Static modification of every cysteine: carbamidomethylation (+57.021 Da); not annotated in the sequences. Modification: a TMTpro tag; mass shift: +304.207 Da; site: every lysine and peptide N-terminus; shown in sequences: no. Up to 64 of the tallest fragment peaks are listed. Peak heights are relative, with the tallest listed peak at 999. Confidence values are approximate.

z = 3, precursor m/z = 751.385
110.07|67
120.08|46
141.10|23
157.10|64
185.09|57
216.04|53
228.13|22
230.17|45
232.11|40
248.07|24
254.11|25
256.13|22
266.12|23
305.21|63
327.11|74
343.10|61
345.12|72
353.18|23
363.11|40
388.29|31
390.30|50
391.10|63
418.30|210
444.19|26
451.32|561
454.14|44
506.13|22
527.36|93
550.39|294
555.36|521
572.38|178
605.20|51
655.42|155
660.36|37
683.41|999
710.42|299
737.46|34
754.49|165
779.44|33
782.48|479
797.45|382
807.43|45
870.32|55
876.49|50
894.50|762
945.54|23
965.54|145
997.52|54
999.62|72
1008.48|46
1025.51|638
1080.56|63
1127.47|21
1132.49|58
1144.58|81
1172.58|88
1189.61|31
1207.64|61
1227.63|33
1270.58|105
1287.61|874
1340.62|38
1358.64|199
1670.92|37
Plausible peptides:
- LHQVY[Phospho]FDAPSCVK (confidence 0.99)
Chemical formula: C87[13C]14H157N20[15N]4O29PS; Calculated monoisotopic mass: 2251.1358 Da; Backbone bonds with an ion: 12 of 12; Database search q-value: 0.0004; Order taken from the database: none
Marked peaks:
110.07 → imm(H)
120.08 → imm(F)
157.10 → int PS-CO
185.09 → int PS
216.04 → imm(Y(ph))
228.13 → int QV
248.07 → int SC
256.13 → int APS
266.12 → int HQ
305.21 → whole tag
327.11 → int PSC-H2O
343.10 → int VY[Phospho]
345.12 → int PSC
363.11 → int Y[Phospho]F-CO
390.30 → a1
391.10 → int Y[Phospho]F
418.30 → b1
444.19 → int PSCV
451.32 → y1
506.13 → int Y[Phospho]FD
527.36 → a2
550.39 → y2
555.36 → b2
605.20 → int VY[Phospho]FD
655.42 → a3
683.41 → b3
710.42 → y3
754.49 → a4
779.44 → y4-H2O
782.48 → b4
797.45 → y4
876.49 → y5-H2O
894.50 → y5
965.54 → y6
997.52 → a5
1008.48 → b5-NH3
1025.51 → b5
1080.56 → y7
1144.58 → a6
1172.58 → b6
1227.63 → y8
1270.58 → b7-NH3
1287.61 → b7
1340.62 → b8-H2O
1358.64 → b8

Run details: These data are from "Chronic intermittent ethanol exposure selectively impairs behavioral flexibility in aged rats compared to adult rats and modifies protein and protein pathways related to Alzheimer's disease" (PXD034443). Sample: Rattus norvegicus. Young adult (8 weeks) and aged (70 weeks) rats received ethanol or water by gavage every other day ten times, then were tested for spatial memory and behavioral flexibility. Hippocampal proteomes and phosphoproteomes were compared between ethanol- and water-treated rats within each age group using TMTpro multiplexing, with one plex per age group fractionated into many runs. Sample conditions: material: hippocampus; time: aged (70 weeks old at start); extract: phosphopeptide enrichment; tmt mix: ethanol gavage and water gavage rats; fraction: 4. The protein sample was treated with trypsin for digestion. Instrument of acquisition: Q Exactive HF.